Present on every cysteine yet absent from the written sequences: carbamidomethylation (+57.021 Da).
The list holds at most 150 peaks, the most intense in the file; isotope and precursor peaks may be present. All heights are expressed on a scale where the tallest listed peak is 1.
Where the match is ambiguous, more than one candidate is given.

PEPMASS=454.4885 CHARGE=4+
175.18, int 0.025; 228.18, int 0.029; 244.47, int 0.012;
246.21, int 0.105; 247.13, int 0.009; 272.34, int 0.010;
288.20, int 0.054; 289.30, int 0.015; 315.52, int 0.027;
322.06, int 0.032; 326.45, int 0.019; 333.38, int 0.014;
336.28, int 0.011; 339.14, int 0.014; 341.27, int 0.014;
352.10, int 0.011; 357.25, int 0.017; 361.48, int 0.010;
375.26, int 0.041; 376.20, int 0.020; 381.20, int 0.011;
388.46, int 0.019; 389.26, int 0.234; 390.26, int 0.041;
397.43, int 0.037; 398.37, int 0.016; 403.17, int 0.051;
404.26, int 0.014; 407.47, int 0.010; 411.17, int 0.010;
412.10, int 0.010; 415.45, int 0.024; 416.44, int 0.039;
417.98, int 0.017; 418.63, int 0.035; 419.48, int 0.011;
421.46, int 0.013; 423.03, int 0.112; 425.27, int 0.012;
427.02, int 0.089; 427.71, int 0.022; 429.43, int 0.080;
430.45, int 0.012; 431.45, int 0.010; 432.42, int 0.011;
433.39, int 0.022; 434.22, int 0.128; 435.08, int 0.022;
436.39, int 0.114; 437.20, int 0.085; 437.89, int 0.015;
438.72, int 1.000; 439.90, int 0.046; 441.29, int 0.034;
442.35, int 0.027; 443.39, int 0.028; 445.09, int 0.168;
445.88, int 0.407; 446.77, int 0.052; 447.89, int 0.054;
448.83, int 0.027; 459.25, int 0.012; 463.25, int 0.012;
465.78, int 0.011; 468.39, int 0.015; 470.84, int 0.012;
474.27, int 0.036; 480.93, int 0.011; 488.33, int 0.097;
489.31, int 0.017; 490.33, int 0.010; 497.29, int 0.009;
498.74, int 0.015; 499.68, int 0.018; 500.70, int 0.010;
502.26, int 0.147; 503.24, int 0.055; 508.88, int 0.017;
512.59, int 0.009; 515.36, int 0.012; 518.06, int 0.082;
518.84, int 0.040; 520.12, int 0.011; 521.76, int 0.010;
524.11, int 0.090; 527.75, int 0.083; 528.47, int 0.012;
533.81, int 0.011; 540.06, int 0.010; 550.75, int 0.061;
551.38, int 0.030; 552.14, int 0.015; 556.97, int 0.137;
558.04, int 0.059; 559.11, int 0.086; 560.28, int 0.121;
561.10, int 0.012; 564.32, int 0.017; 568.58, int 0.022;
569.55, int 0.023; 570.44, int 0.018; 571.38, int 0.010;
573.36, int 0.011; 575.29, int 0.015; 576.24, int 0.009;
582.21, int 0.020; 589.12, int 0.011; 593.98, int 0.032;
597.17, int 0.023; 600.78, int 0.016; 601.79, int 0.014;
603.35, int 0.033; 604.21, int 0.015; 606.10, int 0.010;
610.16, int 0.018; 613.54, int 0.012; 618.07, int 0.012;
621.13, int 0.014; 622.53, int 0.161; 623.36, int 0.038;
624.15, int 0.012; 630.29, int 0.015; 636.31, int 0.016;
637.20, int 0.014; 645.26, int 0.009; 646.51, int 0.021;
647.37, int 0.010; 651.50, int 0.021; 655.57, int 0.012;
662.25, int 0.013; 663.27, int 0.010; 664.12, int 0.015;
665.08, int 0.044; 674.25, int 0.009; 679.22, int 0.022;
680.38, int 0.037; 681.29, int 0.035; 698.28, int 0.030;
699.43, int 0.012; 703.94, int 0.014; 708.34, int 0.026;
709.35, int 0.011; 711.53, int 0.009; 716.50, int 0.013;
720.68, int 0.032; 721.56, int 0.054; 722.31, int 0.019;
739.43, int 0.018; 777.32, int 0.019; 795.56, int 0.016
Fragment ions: 246.21 y2 | 375.26 y3 | 488.33 y4 | 622.53 y12^2+ | 322.06 b3 | 524.11 b15^3+ | 527.75 b10^2+ or y15^3+ | 489.31 y4 M+1
ID: M[Oxidation]SSHIGSLKPGDTLEVK
How sure: high, 98%
Chemical formula: C77H131N21O27S
Precursor mass error: +0.3 ppm
Share of listed intensity explained: 10%
Backbone bonds with an ion: 5 of 16
From protein: NADH-cytochrome b5 reductase (KP509_30G022700, A0A8T2R0T0)
Species: Ceratopteris richardii
Measured neutral mass: 1813.925 Da
Residues whose order the peaks leave open: M1-S3, H4-I5, G6-T13, V16-K17

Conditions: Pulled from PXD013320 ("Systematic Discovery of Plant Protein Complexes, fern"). Source species: Ceratopteris richardii. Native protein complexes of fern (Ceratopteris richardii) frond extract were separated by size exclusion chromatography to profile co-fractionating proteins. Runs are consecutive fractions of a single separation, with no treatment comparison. Experimental condition: run type: fraction series; material: frond extract; extract: native extract, size exclusion chromatography. The digestion used trypsin. The mass spectrometer used for acquisition was Orbitrap Fusion. The fragment scans are low resolution (about ±0.5 m/z).